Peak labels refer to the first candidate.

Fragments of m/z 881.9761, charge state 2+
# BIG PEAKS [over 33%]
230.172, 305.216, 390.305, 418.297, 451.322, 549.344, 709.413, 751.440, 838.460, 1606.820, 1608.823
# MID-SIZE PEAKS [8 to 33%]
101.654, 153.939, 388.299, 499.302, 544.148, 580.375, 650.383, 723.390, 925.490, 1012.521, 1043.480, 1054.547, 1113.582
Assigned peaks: y1 = 451.322, y2 = 580.375, y3 = 709.413, y6 = 1012.521, y7 = 1113.582, b1 = 418.297, b2 = 549.344, b3 = 650.383, b4 = 751.440, b5 = 838.460, b6 = 925.490, b7 = 1054.547, a1 = 390.305, tag ion = 305.216
Matches: {"(+304.21)-IMTTSSEEEK(+304.21)": 0.99}
Modified residues: a TMTpro tag on the N-terminus and a TMTpro tag on K10; Precursor error: +3.4 ppm; Protein: Dystonin (Dst, Q91ZU6); Residues: 5717-5726; Organism: Mus musculus; Neutral mass: 1761.938 Da; Order not fixed by the main ion series: none

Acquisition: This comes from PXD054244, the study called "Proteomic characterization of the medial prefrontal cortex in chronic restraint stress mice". The sample was obtained from Mus musculus. Sample details: material: medial prefrontal cortex. Digestion was done with trypsin. Spectra were acquired on Orbitrap Fusion Lumos.